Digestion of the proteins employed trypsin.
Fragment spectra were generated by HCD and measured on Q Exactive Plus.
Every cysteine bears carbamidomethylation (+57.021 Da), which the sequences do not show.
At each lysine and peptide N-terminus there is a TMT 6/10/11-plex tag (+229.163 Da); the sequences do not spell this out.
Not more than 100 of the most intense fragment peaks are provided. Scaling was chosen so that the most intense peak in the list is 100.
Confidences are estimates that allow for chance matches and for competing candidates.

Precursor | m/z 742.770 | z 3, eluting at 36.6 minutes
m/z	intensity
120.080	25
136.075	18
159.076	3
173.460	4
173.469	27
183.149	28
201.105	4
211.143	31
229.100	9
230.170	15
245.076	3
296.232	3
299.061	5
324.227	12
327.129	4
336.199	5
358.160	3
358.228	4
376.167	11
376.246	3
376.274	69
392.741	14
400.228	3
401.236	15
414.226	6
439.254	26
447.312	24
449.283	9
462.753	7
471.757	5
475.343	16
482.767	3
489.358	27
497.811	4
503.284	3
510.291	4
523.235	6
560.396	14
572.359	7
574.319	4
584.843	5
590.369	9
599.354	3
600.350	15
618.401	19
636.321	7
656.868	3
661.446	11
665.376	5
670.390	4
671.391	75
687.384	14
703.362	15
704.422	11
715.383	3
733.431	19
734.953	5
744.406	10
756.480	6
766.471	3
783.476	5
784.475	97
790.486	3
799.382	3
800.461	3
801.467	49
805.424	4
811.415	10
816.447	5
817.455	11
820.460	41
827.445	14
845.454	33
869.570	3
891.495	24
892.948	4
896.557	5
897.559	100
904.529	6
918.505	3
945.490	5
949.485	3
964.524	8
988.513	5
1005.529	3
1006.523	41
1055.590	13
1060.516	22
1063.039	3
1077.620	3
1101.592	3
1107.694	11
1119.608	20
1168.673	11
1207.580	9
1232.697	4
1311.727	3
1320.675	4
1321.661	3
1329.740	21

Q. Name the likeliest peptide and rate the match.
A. GALEAILPLLDASDELK (confident)

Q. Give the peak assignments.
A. 159.076 internal-AS | 183.149 internal-LP-CO | 211.143 internal-LP | 230.170 tag ion | 245.076 internal-DE | 324.227 internal-ILP | 358.160 internal-DEL | 358.228 b2 | 376.274 y1 | 439.254 internal-PLLD | 489.358 y2 | 510.291 internal-PLLDA | 572.359 a4 | 600.350 b4 | 618.401 y3 | 656.868 y10-NH3++ | 665.376 y10++ | 671.391 b5 | 733.431 y4 | 756.480 a6 | 766.471 b6-H2O | 784.475 b6 | 820.460 y5 | 869.570 a7 | 891.495 y6 | 897.559 b7 | 988.513 y7-H2O | 1006.523 y7 | 1101.592 y8-H2O | 1107.694 b9 | 1119.608 y8 | 1232.697 y9 | 1311.727 y10-H2O | 1329.740 y10